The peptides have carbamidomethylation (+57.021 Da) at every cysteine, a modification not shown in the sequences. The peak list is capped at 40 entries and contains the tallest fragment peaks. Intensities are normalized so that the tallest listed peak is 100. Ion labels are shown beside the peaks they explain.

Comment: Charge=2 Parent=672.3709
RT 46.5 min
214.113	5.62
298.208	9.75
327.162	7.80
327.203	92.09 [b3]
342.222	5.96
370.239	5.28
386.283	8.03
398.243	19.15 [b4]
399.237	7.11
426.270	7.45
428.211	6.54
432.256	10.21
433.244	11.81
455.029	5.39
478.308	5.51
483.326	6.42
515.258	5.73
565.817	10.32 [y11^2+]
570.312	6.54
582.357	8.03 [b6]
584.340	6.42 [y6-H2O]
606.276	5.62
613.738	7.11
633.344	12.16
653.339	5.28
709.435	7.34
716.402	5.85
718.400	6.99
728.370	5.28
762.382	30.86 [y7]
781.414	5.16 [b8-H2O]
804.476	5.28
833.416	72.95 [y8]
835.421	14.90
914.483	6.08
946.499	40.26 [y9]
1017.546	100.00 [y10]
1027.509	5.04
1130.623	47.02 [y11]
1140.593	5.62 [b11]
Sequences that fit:
1. NVLAIACGIVEGK | confident, 99%
Molecular formula: C58H102N16O18S
Monoisotopic mass: 1342.7279 Da
Measured neutral mass: 1342.727 Da

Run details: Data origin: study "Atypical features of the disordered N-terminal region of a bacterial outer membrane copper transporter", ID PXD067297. Organism: Caulobacter vibrioides NA1000. Recorded for this sample: strain: NA1000; medium: PYE. Protein cleavage by trypsin. The experiment used timsTOF Pro as its mass spectrometer.